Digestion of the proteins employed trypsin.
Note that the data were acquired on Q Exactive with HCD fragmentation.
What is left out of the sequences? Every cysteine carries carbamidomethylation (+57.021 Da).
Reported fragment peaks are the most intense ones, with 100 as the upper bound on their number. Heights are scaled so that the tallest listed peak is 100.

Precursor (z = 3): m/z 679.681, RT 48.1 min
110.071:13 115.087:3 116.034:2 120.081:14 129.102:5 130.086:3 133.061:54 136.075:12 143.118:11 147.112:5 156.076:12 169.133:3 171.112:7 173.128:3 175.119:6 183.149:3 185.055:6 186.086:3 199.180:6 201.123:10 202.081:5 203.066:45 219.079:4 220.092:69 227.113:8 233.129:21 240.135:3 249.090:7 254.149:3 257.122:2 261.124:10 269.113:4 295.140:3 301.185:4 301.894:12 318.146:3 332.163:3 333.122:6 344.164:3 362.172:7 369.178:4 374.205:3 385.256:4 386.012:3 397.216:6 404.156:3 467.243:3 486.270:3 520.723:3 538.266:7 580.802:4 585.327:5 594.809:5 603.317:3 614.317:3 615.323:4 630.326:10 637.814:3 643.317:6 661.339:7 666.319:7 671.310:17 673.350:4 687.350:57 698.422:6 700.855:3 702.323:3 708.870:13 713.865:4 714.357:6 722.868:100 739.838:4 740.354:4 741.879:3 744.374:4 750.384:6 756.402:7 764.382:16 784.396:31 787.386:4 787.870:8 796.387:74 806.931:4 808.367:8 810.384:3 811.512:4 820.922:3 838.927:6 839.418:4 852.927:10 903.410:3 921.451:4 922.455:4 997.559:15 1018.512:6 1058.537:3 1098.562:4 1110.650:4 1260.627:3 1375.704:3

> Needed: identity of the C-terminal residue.
The residue is asparagine (N).

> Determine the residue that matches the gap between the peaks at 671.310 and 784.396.
The gap is 113.086, which matches leucine or isoleucine (L/I), residue mass 113.084.

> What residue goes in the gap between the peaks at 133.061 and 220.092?
The gap is 87.031, which matches serine (S), residue mass 87.032.

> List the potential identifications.
LGSEFHIPHGLANAM[+15.9949]LISN
Confidence: very high

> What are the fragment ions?
* 722.868 = b14^2+
* 796.387 = b15^2+
* 220.092 = y2
* 687.350 = b13^2+
* 133.061 = y1
* 203.066 = y2-17
* 784.396 = b7
* 233.129 = internal M[+15.9949]L-28
* 671.310 = b6
* 120.081 = Imm-F
* 110.071 = Imm-H
* 143.118 = a2
* 201.123 = internal IS
* 630.326 = b12^2+
* 852.927 = b16^2+
* 261.124 = internal M[+15.9949]L
* 787.870 = b15-17^2+
* 171.112 = b2
* 756.402 = a7
* 538.266 = b10^2+
* 643.317 = a6
* 714.357 = b14-17^2+
* 1018.512 = b9
* 333.122 = internal NAM[+15.9949]
* 594.809 = b11^2+
* 202.081 = y2-18
* 713.865 = b14-18^2+
* 787.386 = b15-18^2+
* 219.079 = internal AM[+15.9949]
* 369.178 = b4-18
* 404.156 = internal ANAM[+15.9949]
* 186.086 = internal AN
* 173.128 = internal IS-28
* 332.163 = internal AM[+15.9949]L
* 240.135 = b3-18
* 257.122 = internal ANA
* 116.034 = y1-17

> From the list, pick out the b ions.
b2, b6, b7, b9, b10, b11, b12, b13, b14, b15 and b16.

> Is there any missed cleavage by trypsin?
No site was missed.